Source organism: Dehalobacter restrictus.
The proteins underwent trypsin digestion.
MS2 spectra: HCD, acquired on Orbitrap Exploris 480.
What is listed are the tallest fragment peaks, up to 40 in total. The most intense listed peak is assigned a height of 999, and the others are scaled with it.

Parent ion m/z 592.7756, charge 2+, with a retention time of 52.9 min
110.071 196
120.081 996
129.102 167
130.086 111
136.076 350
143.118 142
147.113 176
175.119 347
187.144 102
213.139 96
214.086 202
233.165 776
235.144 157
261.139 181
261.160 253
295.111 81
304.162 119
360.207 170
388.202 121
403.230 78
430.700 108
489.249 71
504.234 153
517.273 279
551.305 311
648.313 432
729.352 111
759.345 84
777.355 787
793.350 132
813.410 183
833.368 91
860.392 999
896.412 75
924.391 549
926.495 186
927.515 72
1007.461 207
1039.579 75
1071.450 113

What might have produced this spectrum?
LFM[+15.9949]EMNVER (firm, 99%)

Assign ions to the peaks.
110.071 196 none
120.081 996 immonium F
129.102 167 none
130.086 111 none
136.076 350 none
143.118 142 none
147.113 176 none
175.119 347 y1+
187.144 102 none
213.139 96 none
214.086 202 none
233.165 776 a2+
235.144 157 none
261.139 181 none
261.160 253 b2+
295.111 81 internal FM[+15.9949]
304.162 119 y2+
360.207 170 none
388.202 121 none
403.230 78 y3+
430.700 108 none
489.249 71 none
504.234 153 none
517.273 279 y4+
551.305 311 none
648.313 432 y5+
729.352 111 none
759.345 84 y6-H2O+
777.355 787 y6+
793.350 132 none
813.410 183 none
833.368 91 none
860.392 999 y7-CH4SO+
896.412 75 none
924.391 549 y7+
926.495 186 none
927.515 72 none
1007.461 207 y8-CH4SO+
1039.579 75 none
1071.450 113 y8+

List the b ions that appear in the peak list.
b2.

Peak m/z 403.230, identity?
At m/z 403.230: y3+, corresponding to the last 3 residues (VER), charge 1+.